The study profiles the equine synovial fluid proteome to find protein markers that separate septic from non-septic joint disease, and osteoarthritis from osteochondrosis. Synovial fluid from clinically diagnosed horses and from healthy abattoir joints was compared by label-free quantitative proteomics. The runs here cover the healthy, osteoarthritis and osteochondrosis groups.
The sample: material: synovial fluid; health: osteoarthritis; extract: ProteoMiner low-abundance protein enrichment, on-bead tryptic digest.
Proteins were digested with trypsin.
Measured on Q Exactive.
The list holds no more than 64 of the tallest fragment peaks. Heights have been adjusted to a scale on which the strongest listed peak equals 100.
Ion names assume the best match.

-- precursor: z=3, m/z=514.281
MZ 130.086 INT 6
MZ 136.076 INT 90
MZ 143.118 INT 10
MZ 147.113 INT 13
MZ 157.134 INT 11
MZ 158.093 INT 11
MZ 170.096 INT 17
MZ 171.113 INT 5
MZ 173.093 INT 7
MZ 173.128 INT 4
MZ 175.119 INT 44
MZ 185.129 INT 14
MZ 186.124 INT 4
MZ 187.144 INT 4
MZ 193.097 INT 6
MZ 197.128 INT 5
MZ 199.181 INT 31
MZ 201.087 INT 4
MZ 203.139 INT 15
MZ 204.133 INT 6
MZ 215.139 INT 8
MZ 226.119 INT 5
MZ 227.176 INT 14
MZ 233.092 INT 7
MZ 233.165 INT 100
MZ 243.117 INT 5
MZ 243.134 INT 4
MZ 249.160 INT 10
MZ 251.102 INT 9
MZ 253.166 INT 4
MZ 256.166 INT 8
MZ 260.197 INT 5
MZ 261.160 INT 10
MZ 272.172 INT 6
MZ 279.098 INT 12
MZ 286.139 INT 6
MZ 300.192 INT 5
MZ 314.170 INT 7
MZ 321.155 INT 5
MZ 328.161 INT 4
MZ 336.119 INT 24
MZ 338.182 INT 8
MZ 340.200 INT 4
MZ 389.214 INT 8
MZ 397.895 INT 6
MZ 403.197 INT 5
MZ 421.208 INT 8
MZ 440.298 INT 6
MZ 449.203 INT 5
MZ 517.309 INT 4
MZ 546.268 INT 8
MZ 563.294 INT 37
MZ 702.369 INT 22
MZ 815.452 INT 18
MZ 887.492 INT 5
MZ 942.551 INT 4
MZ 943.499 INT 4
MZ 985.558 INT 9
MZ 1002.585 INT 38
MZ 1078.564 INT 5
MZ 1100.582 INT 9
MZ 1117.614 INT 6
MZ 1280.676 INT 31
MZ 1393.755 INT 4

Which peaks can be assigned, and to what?
175.119 (y1 +R), 338.182 (y2 +Y), 563.294 (y4 +PQ), 1002.585 (y8), 1117.614 (y9 +D), 1280.676 (y10 +Y), 1393.755 (y11 +I), 261.160 (b2 +FI), 158.093 (y1-NH3), 321.155 (y2-NH3), 546.268 (y4-NH3), 702.369 (y5-NH3), 815.452 (y6-NH3), 985.558 (y8-NH3), 1100.582 (y9-NH3), 233.165 (a2), 143.118 (int GL-CO), 171.113 (int GL), 199.181 (int LI-CO), 226.119 (int PQ), 227.176 (int LI), 251.102 (int YD-CO), 279.098 (int YD), 286.139 (int DGL), 336.119 (int YDG), 440.298 (int GLIR), 449.203 (int IYDG), 136.076 (immonium Y)

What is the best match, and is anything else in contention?
FIYDGLIRPQYR
Confidence in the match: almost certain, 99%
Runners-up: -

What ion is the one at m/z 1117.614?
At m/z 1117.614 the ion is y9, which denotes the last 9 residues (DGLIRPQYR), charge 1+.

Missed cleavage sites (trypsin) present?
Missed cleavages: none.